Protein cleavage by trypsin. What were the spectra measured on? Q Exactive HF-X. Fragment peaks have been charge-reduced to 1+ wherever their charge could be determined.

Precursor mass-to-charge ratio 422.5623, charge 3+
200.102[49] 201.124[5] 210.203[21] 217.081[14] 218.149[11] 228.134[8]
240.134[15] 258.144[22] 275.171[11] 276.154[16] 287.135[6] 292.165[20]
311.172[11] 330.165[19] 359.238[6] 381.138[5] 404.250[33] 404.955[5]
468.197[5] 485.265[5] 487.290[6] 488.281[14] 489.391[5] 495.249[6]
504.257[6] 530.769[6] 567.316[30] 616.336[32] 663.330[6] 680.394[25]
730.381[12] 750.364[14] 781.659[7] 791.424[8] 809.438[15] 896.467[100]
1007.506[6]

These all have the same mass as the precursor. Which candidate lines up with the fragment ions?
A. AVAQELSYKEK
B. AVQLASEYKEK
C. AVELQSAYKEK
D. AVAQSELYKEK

D. The b and y ions that match come to 4 for A, 3 for B, 3 for C and 6 for D.

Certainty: almost certain, 99%
Ion assignments:
* 200.102 = internal AQ
* 217.081 = internal SE
* 258.144 = y2-H2O
* 276.154 = y2
* 287.135 = internal AQS
* 292.165 = internal YK
* 330.165 = internal SEL
* 404.250 = y3
* 504.257 = y8-NH3++
* 567.316 = y4
* 680.394 = y5
* 791.424 = y6-H2O
* 809.438 = y6
* 896.467 = y7
* 1007.506 = y8-NH3